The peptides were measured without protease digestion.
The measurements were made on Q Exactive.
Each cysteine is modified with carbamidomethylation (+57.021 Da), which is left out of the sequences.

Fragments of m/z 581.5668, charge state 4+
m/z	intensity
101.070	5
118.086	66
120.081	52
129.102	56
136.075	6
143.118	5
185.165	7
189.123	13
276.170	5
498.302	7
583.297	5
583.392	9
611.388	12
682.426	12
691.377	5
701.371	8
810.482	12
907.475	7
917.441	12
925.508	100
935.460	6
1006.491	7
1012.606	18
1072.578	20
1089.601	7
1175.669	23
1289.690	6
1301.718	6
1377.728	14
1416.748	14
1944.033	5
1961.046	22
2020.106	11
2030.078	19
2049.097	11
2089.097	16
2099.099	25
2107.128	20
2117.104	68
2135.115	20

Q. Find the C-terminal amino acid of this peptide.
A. Valine (V).

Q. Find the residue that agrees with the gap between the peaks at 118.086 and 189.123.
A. The gap is 71.037, which matches alanine (A), residue mass 71.037.

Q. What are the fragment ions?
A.
101.070  immonium Q
118.086  y1
120.081  immonium F
185.165  a2
189.123  y2
276.170  internal-FK
498.302  b4
583.392  a5
611.388  b5
682.426  b6
810.482  b7
925.508  b8
1072.578  b9
1301.718  b11
1416.748  b12
1944.033  b16-17
1961.046  b16
2030.078  b17-18
2107.128  a18
2117.104  b18-18
2135.115  b18

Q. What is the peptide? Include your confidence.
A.
1. LVREIAQDFKTDLRFQSSAV: confident, 99%

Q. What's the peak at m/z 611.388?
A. The ion b5 accounts for m/z 611.388: the first 5 residues (LVREI), charge 1+.